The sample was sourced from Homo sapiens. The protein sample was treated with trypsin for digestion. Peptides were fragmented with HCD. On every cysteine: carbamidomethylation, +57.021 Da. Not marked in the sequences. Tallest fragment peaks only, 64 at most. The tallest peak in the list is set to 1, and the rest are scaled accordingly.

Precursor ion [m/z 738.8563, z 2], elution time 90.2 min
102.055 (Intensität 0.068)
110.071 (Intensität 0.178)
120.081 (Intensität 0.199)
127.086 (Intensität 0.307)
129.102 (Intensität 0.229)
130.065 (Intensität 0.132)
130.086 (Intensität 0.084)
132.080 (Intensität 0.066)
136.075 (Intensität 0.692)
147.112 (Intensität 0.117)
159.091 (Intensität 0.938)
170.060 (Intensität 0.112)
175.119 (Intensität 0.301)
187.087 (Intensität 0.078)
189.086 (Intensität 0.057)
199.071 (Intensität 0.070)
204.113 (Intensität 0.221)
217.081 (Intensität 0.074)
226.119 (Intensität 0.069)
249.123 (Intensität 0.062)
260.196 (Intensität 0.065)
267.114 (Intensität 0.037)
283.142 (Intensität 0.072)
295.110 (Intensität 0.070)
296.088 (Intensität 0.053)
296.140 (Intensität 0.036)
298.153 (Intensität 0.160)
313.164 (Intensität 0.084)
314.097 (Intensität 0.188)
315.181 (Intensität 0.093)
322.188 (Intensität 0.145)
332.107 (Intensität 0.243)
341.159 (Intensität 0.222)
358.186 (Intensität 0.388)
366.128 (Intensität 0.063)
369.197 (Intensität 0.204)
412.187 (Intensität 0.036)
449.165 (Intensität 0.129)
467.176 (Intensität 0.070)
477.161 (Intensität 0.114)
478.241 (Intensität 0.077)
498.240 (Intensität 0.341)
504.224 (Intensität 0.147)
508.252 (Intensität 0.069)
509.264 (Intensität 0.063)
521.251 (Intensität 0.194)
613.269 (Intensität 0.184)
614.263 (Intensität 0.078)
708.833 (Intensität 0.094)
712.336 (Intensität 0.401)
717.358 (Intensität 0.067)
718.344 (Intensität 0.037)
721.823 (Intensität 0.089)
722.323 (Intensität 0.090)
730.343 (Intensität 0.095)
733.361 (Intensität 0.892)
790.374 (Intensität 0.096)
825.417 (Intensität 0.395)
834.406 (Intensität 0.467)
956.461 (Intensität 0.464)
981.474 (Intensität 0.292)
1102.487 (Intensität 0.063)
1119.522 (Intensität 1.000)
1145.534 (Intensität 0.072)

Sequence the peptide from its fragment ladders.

The precursor is at m/z 738.8563, its charge is 2+, and its neutral mass is 1475.698 Da.

For the y series, read from the C-terminus and start from water plus a proton (19.018):
y1 175.119: +156.101 = R
y3 369.197: +194.078 = perhaps G + H (order unknown)
y4 498.240: +129.043 = E
y5 613.269: +115.029 = D
y6 712.336: +99.067 = V
y7 825.417: +113.081 = L/I
y8 956.461: +131.044 = M
y9 1119.522: +163.061 = Y
Last y ion to MH+: 357.18 = an unread stretch

b series, reading in from the N-terminus, initial value a proton (1.007):
b? 358.186: +357.179 = an unread stretch
b? 521.251: +163.065 = Y

Partial sequence: [357.179 Da]YMLVDE[194.078 Da]R. L stands for leucine or isoleucine, which have the same mass.

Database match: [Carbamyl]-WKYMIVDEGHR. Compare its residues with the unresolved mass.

[Carbamyl]-WK weighs 357.180, for the gap of 357.179.
GH weighs 194.080, for the gap of 194.078.
Whole peptide: calculated 1475.698 Da, measured 1475.698.

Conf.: 95%
Fragment matches: 1119.522 y9, 159.091 Imm-W, 136.075 Imm-Y, 956.461 y8, 712.336 y6, 825.417 y7, 358.186 b2, 498.240 y4, 175.119 y1, 341.159 b2-NH3, 369.197 y3, 521.251 b3, 613.269 y5, 110.071 Imm-H, 504.224 b3-NH3, 730.343 precursor-NH3++, 295.110 int(YM), 102.055 Imm-E, 1102.487 y9-NH3, 267.114 int(YM-CO)